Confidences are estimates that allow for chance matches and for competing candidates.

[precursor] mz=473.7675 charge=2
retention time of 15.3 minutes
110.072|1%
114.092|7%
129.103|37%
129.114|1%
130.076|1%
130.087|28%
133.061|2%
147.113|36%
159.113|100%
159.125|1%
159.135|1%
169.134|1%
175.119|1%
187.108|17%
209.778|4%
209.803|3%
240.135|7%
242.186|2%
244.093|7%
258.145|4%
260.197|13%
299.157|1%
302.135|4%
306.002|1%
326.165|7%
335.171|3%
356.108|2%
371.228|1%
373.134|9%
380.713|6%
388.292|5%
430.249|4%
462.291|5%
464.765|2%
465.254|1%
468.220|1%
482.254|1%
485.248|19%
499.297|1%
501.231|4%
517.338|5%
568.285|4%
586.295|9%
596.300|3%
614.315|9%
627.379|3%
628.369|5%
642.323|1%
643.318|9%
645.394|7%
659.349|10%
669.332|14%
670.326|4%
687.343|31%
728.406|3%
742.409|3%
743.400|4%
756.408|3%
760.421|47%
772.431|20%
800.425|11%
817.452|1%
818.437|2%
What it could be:
- SVDQEKLK	very likely, 90%
Chemical formula: C40H71N11O15
Error: +7.7 ppm
Intensity explained: 64%
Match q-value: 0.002
Protein: Protein RecA (recA, Q18BJ4)
Protein positions: 2-9
Species: Clostridioides difficile
Precursor neutral mass: 945.520 Da
Fragment matches:
- 159.11: a2
- 760.42: y6
- 129.10: y1-H2O
- 147.11: y1
- 130.09: y1-NH3
- 187.11: b2
- 260.20: y2
- 373.13: int(DQE)
- 244.09: int(DQ)
- 240.14: int(EK-H2O)
- 645.39: y5
- 380.71: y6 2+
- 517.34: y4
- 388.29: y3
- 628.37: y5-NH3
- 743.40: y6-NH3
- 501.23: int(DQEK)
- 430.25: y7 2+
- 258.15: int(EK)
- 302.14: b3
- 742.41: y6-H2O
- 627.38: y5-H2O
- 242.19: y2-H2O
- 371.23: int(EKL)
- 465.25: p-NH3 2+

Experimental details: Species: Clostridioides difficile 630. Sample conditions: strain: 630; material: spores; extract: total spore proteins, urea 8 M. The peptides come from proteins digested with trypsin. Instrument: Q Exactive HF, HCD.